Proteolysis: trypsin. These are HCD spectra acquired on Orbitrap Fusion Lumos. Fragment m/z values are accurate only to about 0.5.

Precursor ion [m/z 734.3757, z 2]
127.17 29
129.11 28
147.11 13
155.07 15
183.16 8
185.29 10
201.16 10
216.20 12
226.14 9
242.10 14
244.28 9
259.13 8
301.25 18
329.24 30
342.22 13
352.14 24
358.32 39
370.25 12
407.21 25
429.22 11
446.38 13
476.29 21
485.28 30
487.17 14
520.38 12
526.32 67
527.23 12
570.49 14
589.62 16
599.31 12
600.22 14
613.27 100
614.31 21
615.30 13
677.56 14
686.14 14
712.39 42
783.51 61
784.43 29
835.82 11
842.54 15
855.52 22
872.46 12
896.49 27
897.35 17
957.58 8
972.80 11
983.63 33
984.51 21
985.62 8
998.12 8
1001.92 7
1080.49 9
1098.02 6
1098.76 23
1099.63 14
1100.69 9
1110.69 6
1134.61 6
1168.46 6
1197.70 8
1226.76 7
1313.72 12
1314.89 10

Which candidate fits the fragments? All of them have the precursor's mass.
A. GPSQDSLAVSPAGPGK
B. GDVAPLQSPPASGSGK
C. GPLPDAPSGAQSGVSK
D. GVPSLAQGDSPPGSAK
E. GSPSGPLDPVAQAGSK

The answer is A. Tally of matched b and y ions: 19 for A, 2 for B, 3 for C, 1 for D and 8 for E.

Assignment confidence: 0.98
Identified fragments:
127.17: a2
129.11: y1-H2O
147.11: y1
155.07: b2
242.10: b3
301.25: y3
342.22: a4
352.14: b4-H2O
358.32: y4
370.25: b4
429.22: y5
485.28: b5
526.32: y6
527.23: y6+i
613.27: y7
614.31: y7+i
712.39: y8
783.51: y9
784.43: y9+i
855.52: b9
896.49: y10
897.35: y10+i
983.63: y11
984.51: y11+i
1098.76: y12
1099.63: y12+i
1110.69: b12
1226.76: y13
1313.72: y14
1314.89: y14+i